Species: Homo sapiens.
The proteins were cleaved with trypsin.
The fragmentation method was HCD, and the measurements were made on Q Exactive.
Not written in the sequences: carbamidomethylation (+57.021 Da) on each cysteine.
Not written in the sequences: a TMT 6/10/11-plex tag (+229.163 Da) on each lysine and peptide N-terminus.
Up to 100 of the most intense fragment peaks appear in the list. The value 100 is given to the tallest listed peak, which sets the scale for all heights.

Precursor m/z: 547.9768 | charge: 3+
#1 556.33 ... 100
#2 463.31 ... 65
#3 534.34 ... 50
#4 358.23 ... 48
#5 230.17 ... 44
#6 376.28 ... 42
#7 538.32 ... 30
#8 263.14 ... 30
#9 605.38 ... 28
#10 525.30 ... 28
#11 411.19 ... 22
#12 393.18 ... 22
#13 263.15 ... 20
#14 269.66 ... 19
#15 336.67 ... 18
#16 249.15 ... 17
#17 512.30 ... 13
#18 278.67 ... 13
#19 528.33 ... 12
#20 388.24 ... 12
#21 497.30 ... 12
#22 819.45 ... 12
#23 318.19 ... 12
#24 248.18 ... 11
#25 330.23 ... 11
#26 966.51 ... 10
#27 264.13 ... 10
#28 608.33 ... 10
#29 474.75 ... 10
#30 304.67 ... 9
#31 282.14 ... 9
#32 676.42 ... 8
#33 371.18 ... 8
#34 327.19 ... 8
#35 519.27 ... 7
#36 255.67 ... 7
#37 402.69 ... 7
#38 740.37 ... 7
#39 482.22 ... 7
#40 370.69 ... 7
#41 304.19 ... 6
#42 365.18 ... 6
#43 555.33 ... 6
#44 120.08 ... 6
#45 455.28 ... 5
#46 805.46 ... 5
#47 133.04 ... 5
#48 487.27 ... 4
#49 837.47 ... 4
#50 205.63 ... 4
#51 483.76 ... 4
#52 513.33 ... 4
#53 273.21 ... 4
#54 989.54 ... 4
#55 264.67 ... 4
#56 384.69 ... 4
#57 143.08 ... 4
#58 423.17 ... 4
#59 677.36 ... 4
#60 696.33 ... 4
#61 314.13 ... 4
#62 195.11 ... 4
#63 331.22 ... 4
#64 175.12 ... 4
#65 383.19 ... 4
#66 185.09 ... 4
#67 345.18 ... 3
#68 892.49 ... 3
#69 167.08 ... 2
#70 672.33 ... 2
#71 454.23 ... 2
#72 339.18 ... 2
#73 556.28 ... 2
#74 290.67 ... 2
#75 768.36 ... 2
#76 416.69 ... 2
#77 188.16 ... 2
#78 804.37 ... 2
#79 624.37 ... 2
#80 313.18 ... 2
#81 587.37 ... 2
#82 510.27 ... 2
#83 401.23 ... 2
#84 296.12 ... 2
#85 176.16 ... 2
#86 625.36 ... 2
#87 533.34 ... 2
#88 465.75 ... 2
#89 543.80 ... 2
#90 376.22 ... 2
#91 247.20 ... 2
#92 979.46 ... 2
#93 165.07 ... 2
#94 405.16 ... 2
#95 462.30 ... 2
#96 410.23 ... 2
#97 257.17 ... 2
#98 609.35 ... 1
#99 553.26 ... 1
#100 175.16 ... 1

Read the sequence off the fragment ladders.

From precursor m/z 547.9768 and charge 3+, the neutral mass comes to 1640.909 Da.

y series from the C-terminal end, starting value H2O + H+ (19.018):
y1 376.28: +357.26 = K(+229.16)
y2 463.31: +87.03 = S
y3 534.34: +71.03 = A
y4 605.38: +71.04 = A
y5 676.42: +71.04 = A
y6 805.46: +129.04 = E
y7 892.49: +87.03 = S
y8 989.54: +97.05 = P
Step from the final y ion to the whole peptide (MH+): 652.38 = residues not identified by this step

Reading the b ions from the N-terminus, with a proton (1.007) as the start:
b1 358.23: +357.22 = Q with the terminal +229.16
b2 455.28: +97.05 = P
b3 556.33: +101.05 = T
b 837.47: +281.14 = residues not identified by this step
b 966.51: +129.04 = E

b 556.33 plus y 989.54 differs from the neutral mass plus two protons by 97.05 = P

The peptide assignment is QPTPPSEAAASK, for which the calculated mass is 1640.914 Da.

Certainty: confident, 99%
Fragment ions:
143.08: int AA
167.08: int PS-H2O
185.09: int PS
195.11: int PP
230.17: whole tag
264.13: int PPS-H2O
282.14: int PPS
296.12: int PSE-H2O
314.13: int PSE
330.23: a1
358.23: b1
376.28: y1
383.19: int TPPS
411.19: int PPSE
455.28: b2
463.31: y2
482.22: int PPSEA
528.33: a3
534.34: y3
538.32: b3-H2O
543.80: y9 2+
553.26: int PPSEAA
556.33: b3
587.37: y4-H2O
605.38: y4
676.42: y5
805.46: y6
819.45: b6-H2O
837.47: b6
892.49: y7
966.51: b7
989.54: y8